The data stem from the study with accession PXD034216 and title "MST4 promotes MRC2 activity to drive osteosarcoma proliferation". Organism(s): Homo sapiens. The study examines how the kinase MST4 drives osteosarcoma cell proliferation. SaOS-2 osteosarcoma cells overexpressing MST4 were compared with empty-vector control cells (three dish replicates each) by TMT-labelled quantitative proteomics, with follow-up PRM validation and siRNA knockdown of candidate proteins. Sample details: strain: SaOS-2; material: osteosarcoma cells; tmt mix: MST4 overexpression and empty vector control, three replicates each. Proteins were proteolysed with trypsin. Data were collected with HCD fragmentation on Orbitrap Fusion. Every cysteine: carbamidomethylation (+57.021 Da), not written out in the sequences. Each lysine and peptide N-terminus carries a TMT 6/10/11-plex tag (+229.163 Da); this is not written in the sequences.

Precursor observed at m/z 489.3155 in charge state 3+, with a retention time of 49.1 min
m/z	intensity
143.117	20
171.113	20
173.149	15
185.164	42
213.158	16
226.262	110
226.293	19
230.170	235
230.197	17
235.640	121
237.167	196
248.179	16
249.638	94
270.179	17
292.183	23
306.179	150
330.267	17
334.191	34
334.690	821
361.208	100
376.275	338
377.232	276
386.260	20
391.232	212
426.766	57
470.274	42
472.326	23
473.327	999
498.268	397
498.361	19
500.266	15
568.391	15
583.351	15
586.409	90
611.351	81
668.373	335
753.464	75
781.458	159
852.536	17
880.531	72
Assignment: MHLGLVIPK
Estimated confidence: 99%
Formula: C63[13C]8H122N14[15N]2O14S; Bonds covered: 8 of 8; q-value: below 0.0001; Neutral mass: 1464.925 Da; Order not fixed by the main ion series: none
Interpreted peaks: 143.117 [int LG-CO], 171.113 [int LG], 185.164 [int LV-CO], 213.158 [int LV], 230.170 [whole tag], 237.167 [y2++], 249.638 [b2++], 270.179 [int GLV], 306.179 [b3++], 334.690 [b4++], 361.208 [b1], 376.275 [y1], 391.232 [b5++], 470.274 [a2], 473.327 [y2], 498.268 [b2], 583.351 [a3], 586.409 [y3], 611.351 [b3], 668.373 [b4], 753.464 [a5], 781.458 [b5], 852.536 [a6], 880.531 [b6]